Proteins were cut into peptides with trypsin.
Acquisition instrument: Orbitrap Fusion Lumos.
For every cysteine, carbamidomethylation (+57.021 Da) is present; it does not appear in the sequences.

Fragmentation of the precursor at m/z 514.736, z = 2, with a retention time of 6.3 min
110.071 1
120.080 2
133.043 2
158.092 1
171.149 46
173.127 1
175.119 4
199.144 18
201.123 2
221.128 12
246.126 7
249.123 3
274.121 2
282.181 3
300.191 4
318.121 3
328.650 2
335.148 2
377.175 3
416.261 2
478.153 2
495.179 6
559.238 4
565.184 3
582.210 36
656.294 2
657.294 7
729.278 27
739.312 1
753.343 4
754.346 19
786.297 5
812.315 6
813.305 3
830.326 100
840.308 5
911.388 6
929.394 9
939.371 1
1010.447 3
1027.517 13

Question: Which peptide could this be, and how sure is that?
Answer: VVTFSCCR, 0.99

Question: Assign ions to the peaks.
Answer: 120.080 imm F; 133.043 imm C(cam); 158.092 y1-NH3; 171.149 a2; 173.127 VT-CO internal; 175.119 y1; 199.144 b2; 201.123 VT internal; 221.128 TF-CO internal; 249.123 TF internal; 282.181 b3-H2O; 300.191 b3; 318.121 y2-NH3; 335.148 y2; 478.153 y3-NH3; 495.179 y3; 565.184 y4-NH3; 582.210 y4; 729.278 y5; 812.315 y6-H2O; 813.305 y6-NH3; 830.326 y6; 911.388 y7-H2O; 929.394 y7

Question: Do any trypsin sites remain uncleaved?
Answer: No site was missed.

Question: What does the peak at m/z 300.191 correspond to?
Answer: The identity of the m/z 300.191 peak is b3: the first 3 residues (VVT), charge 1+.

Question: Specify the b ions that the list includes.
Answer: b2 and b3.

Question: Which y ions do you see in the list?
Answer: y1, y2, y3, y4, y5, y6 and y7.